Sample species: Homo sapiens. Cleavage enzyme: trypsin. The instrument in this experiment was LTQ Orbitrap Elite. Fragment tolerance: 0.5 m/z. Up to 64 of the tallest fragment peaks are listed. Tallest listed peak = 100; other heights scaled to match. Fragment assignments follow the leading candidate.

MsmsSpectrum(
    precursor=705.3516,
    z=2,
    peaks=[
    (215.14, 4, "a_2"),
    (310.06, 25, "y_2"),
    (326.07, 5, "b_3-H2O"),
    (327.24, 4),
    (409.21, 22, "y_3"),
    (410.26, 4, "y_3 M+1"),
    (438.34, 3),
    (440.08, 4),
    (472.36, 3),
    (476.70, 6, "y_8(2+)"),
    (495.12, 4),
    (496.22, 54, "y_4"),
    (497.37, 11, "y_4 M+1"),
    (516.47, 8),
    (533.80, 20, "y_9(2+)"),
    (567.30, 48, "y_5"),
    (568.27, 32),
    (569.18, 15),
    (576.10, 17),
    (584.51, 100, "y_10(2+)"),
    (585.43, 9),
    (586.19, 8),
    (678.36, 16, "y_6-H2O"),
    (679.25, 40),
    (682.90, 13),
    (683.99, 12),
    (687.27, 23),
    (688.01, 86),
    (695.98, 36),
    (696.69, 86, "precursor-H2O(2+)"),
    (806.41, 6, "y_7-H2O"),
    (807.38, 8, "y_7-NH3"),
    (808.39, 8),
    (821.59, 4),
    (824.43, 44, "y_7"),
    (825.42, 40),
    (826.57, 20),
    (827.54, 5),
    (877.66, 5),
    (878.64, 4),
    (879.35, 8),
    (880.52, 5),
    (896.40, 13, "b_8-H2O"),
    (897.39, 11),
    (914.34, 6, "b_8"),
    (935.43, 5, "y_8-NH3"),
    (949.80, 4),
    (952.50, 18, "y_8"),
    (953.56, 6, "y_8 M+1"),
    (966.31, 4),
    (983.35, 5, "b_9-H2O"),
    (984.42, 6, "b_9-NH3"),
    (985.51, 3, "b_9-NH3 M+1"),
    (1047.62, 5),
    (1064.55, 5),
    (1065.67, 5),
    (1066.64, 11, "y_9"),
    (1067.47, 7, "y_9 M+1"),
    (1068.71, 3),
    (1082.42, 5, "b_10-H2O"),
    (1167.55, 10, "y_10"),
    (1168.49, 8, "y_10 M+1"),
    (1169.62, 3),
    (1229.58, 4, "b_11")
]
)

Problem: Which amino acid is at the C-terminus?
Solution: R, arginine.

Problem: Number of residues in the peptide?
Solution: 12 residues in total.

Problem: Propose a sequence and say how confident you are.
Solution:
* ELTNQQEASVER[Label:13C(6)] [firm, 99%]

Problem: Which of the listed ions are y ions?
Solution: y2, y3, y4, y5, y7, y8, y9 and y10.